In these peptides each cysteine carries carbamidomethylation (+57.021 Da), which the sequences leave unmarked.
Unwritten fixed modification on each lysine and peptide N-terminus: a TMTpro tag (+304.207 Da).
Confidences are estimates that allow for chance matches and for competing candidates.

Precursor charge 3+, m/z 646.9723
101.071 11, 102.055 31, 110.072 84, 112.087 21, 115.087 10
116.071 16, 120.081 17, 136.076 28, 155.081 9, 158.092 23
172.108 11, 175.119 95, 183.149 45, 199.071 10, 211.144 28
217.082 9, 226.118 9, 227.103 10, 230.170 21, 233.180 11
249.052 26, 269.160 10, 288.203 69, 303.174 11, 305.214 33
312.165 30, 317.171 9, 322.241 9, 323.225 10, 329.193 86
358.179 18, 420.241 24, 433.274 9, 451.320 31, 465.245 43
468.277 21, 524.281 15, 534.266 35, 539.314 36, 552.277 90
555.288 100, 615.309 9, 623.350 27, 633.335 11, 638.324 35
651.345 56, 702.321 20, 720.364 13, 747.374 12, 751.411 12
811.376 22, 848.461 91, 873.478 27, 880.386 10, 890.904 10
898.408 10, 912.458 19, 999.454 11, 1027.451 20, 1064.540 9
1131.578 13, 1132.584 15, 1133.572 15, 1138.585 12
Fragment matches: 175.119 [y1], 329.193 [y3], 555.288 [y5], 702.321 [y6], 912.458 [y8], 465.245 [b1], 552.277 [b2], 651.345 [b3], 811.376 [b4], 898.408 [b5], 1027.451 [b6], 158.092 [y1-NH3], 312.165 [y3-NH3], 638.324 [y6-CH4SO], 751.411 [y7-CH4SO], 848.461 [y8-CH4SO], 1064.540 [y10-CH4SO], 534.266 [b2-H2O], 633.335 [b3-H2O], 524.281 [a2], 623.350 [a3], 999.454 [a6], 155.081 [internal PG], 183.149 [internal PI-CO], 199.071 [internal SE-H2O], 211.144 [internal PI], 217.082 [internal SE], 227.103 [internal EP], 358.179 [internal PIM[+15.9949]], 102.055 [Imm-E], 112.087 [Imm-R-NH3], 305.214 [tag ion]
Peptide: CSVCSEPIM[+15.9949]PEPGR (confident)
PTMs: oxidation on M9
Chemical formula: C73[13C]7H132N20[15N]2O27S3
Calculated mass: 1937.8970 Da
Cleavages seen: 10 of 13
Protein: Zyxin (ZYX, Q15942)
Residues: 504-517
Measured neutral mass: 1937.895 Da
Order not fixed by the main ion series: P7-I8, P10-E11, P12-G13

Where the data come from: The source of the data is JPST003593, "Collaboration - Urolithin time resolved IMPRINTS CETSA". Source species: Homo sapiens. Conditions of this sample: strain: HEK293; material: cells; fraction: 2. Digestion of the proteins employed trypsin. The fragmentation method was HCD, and the measurements were made on Q Exactive.